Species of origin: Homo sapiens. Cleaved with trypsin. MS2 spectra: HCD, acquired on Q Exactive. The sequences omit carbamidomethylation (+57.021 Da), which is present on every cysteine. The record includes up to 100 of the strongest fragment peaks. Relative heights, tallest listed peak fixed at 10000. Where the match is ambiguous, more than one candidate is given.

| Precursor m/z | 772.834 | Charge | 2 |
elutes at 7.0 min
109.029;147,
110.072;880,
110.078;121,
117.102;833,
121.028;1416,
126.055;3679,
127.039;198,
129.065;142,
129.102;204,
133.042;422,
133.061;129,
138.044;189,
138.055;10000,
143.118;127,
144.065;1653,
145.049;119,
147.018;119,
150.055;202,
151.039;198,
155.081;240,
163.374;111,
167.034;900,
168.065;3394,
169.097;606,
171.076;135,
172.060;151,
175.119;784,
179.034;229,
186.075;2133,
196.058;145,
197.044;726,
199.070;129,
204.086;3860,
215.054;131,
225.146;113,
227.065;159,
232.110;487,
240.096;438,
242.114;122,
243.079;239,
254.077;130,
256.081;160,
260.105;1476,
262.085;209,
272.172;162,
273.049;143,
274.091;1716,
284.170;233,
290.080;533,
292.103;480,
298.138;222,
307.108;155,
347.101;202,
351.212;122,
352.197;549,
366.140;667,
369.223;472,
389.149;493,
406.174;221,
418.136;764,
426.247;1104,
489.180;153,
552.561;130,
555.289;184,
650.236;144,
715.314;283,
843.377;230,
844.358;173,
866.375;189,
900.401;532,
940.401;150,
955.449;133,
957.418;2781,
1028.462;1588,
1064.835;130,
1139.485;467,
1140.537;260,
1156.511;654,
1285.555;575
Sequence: VCEQAGGGACEGPPR, probability 99%
Share of listed intensity explained: 26%
Bonds covered: 12 of 14
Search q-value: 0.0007
Measured neutral mass: 1543.653 Da
Explained peaks: 133.042 (Imm-C(cam)) | 175.119 (y(1)) | 232.110 (a(2)) | 260.105 (b(2)) | 272.172 (y(2)) | 347.101 (CEG internal) | 351.212 (y(3)-H2O) | 352.197 (y(3)-NH3) | 369.223 (y(3)) | 389.149 (b(3)) | 418.136 (CEQ internal) | 426.247 (y(4)) | 555.289 (y(5)) | 715.314 (y(6)) | 843.377 (y(8)) | 900.401 (y(9)) | 940.401 (y(10)-NH3) | 957.418 (y(10)) | 1028.462 (y(11)) | 1139.485 (y(12)-NH3) | 1156.511 (y(12)) | 1285.555 (y(13))